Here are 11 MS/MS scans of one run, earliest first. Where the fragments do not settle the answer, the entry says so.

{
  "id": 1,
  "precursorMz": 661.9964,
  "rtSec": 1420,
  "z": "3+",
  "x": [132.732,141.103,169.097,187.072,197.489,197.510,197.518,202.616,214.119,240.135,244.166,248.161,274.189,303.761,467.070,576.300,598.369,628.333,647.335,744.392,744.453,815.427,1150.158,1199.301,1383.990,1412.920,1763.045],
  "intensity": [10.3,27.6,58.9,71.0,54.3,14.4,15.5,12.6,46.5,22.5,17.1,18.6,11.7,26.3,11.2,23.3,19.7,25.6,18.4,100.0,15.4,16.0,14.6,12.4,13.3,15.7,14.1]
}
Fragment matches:
248.161: y2
576.300: y5
647.335: y6
744.392: y7
815.427: y8
187.072: b2
240.135: int APA
628.333: int PTKTEA
Peptide call: EGGEPTKTEAPAAPAAQETK picked at isotope +1
Match probability: 90%
Other possibilities: none in contention

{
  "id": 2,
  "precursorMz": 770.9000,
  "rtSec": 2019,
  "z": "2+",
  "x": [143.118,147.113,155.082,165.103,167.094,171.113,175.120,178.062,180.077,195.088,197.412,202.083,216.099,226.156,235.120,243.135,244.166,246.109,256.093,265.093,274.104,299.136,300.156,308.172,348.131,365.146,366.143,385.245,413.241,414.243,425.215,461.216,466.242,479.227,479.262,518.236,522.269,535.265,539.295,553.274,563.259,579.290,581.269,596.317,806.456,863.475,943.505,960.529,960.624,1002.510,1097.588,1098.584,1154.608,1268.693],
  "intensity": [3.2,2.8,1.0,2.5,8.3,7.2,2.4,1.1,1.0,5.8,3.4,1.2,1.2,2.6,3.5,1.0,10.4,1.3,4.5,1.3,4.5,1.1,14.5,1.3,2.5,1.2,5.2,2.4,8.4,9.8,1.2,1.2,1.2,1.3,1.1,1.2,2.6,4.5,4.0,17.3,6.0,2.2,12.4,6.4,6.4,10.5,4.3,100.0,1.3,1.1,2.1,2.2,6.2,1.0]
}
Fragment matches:
175.120: y1
539.295: y5
596.317: y6
806.456: y8
863.475: y9
960.529: y10
1097.588: y11
1154.608: y12
274.104: b3
581.269: b6
1002.510: b11
425.215: y4-NH3
522.269: y5-NH3
579.290: y6-NH3
943.505: y10-NH3
256.093: b3-H2O
563.259: b6-H2O
246.109: a3
553.274: a6
143.118: int LG-CO
155.082: int PG
167.094: int GH-CO
171.113: int LG
195.088: int GH
235.120: int HP
308.172: int LGH
1098.584: y11 13C
Peptide call: DGTLGHPGPIGPP[+15.9949]GPR
Match probability: 65%
Other possibilities: none in contention

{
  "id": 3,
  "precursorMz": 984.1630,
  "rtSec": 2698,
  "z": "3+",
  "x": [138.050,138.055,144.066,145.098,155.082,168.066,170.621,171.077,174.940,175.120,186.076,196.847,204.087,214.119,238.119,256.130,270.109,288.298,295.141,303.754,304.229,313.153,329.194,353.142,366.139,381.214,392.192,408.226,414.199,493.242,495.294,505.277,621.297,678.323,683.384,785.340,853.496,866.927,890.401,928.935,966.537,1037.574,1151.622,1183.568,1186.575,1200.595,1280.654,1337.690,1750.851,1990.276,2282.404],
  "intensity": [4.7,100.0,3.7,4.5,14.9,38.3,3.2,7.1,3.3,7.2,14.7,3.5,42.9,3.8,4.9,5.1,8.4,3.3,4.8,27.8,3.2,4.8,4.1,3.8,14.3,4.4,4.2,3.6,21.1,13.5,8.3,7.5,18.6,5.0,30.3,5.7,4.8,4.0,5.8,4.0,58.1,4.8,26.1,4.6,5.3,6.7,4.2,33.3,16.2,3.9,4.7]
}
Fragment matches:
175.120: y1
329.194: y3
683.384: y7
853.496: y9
966.537: y10
1037.574: y11
1151.622: y13
1280.654: y14
1337.690: y15
1750.851: y19
155.082: b2
256.130: b3
313.153: b4
1200.595: b14
928.935: b21++
866.927: y19-H2O++
238.119: b3-H2O
295.141: b4-H2O
392.192: b5-H2O
505.277: b6-H2O
1183.568: b14-NH3
381.214: int IGPP[+15.9949]
414.199: int P[+15.9949]GDK
493.242: int PP[+15.9949]GPAG
Peptide call: GPTGPIGPP[+15.9949]GPAGQP[+15.9949]GDKGEGGAP[+15.9949]GLP[+15.9949]GIAGPR
Match probability: 35%
Other possibilities: none in contention

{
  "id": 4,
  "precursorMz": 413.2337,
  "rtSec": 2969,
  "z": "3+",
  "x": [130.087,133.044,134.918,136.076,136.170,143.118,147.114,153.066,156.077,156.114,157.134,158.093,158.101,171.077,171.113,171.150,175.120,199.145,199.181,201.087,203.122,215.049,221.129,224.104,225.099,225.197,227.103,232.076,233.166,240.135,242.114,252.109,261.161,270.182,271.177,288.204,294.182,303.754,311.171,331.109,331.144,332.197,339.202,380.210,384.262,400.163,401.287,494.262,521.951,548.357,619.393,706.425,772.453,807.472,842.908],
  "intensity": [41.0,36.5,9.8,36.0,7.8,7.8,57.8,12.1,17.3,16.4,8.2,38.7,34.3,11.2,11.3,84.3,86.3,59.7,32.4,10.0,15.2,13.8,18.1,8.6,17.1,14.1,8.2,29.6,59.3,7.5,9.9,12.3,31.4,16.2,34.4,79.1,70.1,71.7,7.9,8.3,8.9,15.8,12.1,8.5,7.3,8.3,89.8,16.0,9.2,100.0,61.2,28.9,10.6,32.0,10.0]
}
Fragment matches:
175.120: y1
288.204: y2
401.287: y3
548.357: y4
619.393: y5
706.425: y6
807.472: y7
199.145: b2
270.182: b3
158.093: y1-NH3
271.177: y2-NH3
384.262: y3-NH3
171.150: a2
143.118: int VA-CO
171.113: int VA
232.076: int AC[+57.0215]
233.166: int FL-CO
261.161: int FL
331.144: int VAC[+57.0215]
332.197: int AFL
133.044: imm(C(cam))
Peptide call: VVAC[+57.0215]TSAFLLR picked at isotope +1
Match probability: 99%
Other possibilities: none in contention

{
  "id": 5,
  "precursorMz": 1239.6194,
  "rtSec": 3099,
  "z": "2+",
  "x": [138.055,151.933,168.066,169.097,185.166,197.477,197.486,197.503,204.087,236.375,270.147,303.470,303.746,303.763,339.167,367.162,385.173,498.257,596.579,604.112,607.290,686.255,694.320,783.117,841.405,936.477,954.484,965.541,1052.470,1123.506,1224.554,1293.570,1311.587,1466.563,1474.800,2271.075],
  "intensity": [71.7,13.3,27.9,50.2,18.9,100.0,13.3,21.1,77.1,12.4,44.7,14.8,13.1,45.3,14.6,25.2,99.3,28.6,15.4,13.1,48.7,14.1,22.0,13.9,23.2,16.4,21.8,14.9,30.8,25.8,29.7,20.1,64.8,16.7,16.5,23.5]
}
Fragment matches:
607.290: y6
694.320: y7
1052.470: y11
1123.506: y12
1224.554: y13
1311.587: y14
1293.570: y14-H2O
185.166: a2
270.147: int PAT
385.173: int PATD
498.257: int PATDL
Peptide call: VIPATDLSQQISTAGTEASGTGNMK picked at isotope +1
Match probability: 90%
Other possibilities: none in contention

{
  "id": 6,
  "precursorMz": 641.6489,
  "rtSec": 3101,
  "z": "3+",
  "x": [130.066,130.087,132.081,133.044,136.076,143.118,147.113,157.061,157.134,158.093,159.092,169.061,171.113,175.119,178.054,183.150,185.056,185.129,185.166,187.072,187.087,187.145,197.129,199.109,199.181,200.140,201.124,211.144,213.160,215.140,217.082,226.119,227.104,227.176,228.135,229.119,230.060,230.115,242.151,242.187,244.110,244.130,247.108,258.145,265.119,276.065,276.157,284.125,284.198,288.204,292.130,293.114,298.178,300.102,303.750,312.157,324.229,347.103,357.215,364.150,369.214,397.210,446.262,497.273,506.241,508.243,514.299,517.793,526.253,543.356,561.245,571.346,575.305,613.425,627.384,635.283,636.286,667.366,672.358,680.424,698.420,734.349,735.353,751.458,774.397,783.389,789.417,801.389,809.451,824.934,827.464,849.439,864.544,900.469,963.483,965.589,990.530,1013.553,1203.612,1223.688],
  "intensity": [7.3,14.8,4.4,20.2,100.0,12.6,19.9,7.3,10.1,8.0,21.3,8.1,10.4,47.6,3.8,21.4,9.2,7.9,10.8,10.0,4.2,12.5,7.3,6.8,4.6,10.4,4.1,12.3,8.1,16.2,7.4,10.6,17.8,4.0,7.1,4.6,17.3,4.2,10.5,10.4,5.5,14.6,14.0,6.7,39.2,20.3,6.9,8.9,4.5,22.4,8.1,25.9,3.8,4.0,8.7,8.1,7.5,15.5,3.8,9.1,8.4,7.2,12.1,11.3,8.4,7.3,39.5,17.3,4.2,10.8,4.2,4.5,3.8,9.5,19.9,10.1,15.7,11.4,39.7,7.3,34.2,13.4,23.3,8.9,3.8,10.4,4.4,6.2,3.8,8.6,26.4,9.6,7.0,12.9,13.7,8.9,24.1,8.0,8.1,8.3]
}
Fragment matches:
175.119: y1
517.793: y9++
575.305: y10++
667.366: y12++
276.065: b2
347.103: b3
158.093: y1-NH3
228.135: y4-NH3++
1203.612: y11-NH3
133.044: a1
226.119: int GSV-H2O
244.130: int GSV
298.178: int PIS
136.076: imm(Y)
159.092: imm(W)
Peptide call: C[+57.0215]DAGWLADGSVRYPISR
Match probability: 75%
Other possibilities: none in contention

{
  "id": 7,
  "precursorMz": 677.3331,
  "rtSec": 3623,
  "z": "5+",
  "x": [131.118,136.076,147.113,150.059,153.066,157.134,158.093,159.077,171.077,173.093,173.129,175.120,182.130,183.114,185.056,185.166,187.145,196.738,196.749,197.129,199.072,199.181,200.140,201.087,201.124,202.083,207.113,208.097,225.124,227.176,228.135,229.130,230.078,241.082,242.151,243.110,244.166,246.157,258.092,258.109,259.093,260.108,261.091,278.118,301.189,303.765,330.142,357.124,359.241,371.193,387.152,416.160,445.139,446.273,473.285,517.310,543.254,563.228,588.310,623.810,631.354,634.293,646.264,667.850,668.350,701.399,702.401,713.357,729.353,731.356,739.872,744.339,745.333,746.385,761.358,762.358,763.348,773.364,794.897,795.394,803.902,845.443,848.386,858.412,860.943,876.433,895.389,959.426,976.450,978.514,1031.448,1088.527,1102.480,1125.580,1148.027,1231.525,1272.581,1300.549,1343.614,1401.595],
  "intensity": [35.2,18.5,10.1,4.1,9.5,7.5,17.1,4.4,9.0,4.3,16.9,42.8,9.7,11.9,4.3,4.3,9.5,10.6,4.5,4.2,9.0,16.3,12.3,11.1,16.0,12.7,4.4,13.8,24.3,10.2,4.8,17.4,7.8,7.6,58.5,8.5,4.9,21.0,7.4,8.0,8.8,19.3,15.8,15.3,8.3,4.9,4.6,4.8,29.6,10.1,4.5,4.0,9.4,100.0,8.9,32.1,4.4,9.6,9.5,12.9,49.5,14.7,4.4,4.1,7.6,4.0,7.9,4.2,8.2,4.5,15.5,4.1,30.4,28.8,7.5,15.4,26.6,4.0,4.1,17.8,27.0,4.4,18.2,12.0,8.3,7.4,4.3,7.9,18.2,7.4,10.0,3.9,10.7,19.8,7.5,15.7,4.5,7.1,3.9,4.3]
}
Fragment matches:
175.120: y1
246.157: y2
359.241: y3
446.273: y4
517.310: y5
631.354: y6
746.385: y7
845.443: y8
1088.527: y10
739.872: y13++
803.902: y14++
242.151: b2
371.193: b3
858.412: b7
1272.581: b10
158.093: y1-NH3
229.130: y2-NH3
729.353: y7-NH3
731.356: y13-NH3++
794.897: y14-H2O++
795.394: y14-NH3++
225.124: b2-NH3
159.077: int AS
173.093: int EA-CO
173.129: int SL-CO
183.114: int SL-H2O
200.140: int VQ-CO
201.087: int EA
201.124: int SL
202.083: int DN-CO
228.135: int VQ
230.078: int DN
241.082: int EE-H2O
258.109: int QE
259.093: int EE
261.091: int EM
387.152: int QEE
543.254: int QREE
Peptide call: LQEEMVQREEAESTLQSFRQDVDNASLAR picked at isotope +3
Match probability: 98%
Other possibilities: none in contention

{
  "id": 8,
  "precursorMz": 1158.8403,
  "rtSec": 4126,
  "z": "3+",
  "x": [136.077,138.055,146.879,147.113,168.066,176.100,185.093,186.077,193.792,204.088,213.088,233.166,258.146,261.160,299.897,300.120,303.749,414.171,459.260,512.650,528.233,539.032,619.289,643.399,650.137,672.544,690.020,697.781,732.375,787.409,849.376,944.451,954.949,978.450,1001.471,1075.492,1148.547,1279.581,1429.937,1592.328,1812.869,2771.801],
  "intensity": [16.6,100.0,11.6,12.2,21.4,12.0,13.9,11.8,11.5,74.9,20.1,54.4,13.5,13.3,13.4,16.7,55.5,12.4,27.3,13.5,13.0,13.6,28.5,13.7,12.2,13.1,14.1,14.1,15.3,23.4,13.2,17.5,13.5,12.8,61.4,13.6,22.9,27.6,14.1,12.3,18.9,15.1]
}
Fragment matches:
147.113: y1
459.260: y5
619.289: y6
732.375: y7
944.451: y9
1001.471: y10
1148.547: y11
1279.581: y12
261.160: b2
233.166: a2
300.120: int PDS
528.233: int PDSLD
136.077: imm(Y)
Peptide call: LFPDSLDQTDM[+15.9949]HGDSEYNIMFGPDIC[+57.0215]GPGTK picked at isotope +1
Match probability: 45%
Other possibilities: LFP[+15.9949]DSLDQTDMHGDSEYNIMFGPDIC[+57.0215]GPGTK picked at isotope +1 (prob. 25%); LFPDSLDQTDM[+15.9949]HGDSEYN[+0.9840]IMFGPDIC[+57.0215]GPGTK (prob. 10%)

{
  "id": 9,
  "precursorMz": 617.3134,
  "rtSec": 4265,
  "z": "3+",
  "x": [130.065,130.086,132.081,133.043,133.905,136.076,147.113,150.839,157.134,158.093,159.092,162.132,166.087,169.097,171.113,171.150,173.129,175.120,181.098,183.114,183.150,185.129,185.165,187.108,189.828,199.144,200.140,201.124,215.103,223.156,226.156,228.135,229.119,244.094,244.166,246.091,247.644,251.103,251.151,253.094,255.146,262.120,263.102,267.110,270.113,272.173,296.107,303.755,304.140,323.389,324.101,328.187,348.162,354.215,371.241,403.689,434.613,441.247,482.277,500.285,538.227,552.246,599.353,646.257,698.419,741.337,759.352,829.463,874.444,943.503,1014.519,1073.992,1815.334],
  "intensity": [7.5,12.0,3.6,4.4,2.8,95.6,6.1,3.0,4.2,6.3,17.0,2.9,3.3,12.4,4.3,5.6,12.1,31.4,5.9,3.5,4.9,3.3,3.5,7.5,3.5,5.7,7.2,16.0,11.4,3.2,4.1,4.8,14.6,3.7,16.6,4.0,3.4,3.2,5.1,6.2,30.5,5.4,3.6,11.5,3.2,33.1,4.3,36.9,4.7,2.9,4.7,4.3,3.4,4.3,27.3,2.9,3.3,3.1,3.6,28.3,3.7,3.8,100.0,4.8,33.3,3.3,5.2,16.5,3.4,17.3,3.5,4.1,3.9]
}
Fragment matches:
175.120: y1
272.173: y2
371.241: y3
500.285: y4
599.353: y5
698.419: y6
829.463: y7
943.503: y8
215.103: b2
759.352: b7
158.093: y1-NH3
255.146: y2-NH3
354.215: y3-NH3
482.277: y4-H2O
741.337: b7-H2O
187.108: a2
171.150: int VV-CO
199.144: int VV
200.140: int NL-CO
201.124: int VE-CO
228.135: int NL
229.119: int VE
244.094: int EN
246.091: int NM
262.120: int FN
328.187: int VVE
Peptide call: VDSTENLFNMVVEVPR picked at isotope +1
Match probability: 99%
Other possibilities: none in contention

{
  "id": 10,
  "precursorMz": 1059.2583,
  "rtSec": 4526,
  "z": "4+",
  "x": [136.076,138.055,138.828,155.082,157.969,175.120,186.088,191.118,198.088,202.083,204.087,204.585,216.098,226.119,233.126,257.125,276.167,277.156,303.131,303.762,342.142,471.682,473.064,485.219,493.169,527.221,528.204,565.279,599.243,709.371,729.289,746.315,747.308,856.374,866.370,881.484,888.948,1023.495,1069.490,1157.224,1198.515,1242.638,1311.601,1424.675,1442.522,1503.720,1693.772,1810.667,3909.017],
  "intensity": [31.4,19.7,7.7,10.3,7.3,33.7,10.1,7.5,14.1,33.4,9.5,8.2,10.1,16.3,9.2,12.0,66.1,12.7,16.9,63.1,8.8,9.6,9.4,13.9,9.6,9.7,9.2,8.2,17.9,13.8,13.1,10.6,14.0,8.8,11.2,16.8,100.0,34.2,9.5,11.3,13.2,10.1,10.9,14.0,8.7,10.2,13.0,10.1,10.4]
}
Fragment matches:
175.120: y1
276.167: y2
709.371: y13++
888.948: y16++
1023.495: y19++
1157.224: y30+++
202.083: b2
303.131: b3
342.142: b4-H2O
527.221: b6-H2O
528.204: b6-NH3
599.243: b7-NH3
746.315: b8-NH3
155.082: int PG
186.088: int GQ
198.088: int NT-H2O
216.098: int NT
226.119: int PQ
257.125: int GQA
485.219: int PQC[+57.0215]V
Peptide call: SNTGGQAFPQC[+57.0215]VFDHWQILPGDPFDSTSRPSQVVAETR picked at isotope +2
Match probability: 55%
Other possibilities: none in contention

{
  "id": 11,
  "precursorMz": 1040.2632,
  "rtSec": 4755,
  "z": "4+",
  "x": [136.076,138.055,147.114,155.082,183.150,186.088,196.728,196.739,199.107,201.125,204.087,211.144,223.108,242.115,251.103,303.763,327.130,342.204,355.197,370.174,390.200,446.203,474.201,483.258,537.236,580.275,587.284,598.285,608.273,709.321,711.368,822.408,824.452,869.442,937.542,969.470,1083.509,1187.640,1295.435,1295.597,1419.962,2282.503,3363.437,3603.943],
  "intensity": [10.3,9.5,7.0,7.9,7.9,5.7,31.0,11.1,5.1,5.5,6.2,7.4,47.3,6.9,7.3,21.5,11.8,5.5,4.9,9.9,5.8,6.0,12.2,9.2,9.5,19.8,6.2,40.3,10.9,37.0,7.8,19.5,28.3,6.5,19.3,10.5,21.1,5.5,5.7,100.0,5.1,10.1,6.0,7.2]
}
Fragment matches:
147.114: y1
537.236: y4
608.273: y5
709.321: y6
822.408: y7
969.470: y8
1083.509: y9
1295.597: y11
251.103: b2
1187.640: b11
474.201: b5-H2O
223.108: a2
155.082: int PG
183.150: int LP-CO
186.088: int QG
201.125: int LS
211.144: int LP
242.115: int PGS
327.130: int PDN
342.204: int LDI
370.174: int PGSQ
483.258: int PGSQL
587.284: int PDNFI
598.285: int PGSQLD
136.076: imm(Y)
Peptide call: SYPGSQLDILIDQGKEDQFLSDGQLLPDNFITAC[+57.0215]TEK picked at isotope +2
Match probability: 85%
Other possibilities: none in contention

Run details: The sample was obtained from Equus caballus. Label-free proteomics of horse cheek tooth dental pulp to characterise protein changes with ageing and dental disease. Teeth came from mature adult, old healthy and diseased (apical infection) horses, with old healthy teeth as age-matched controls for disease. Sample details: material: dental pulp of cheek tooth; extract: guanidine hydrochloride extract. Digest: trypsin. Analysis was carried out on Q Exactive HF.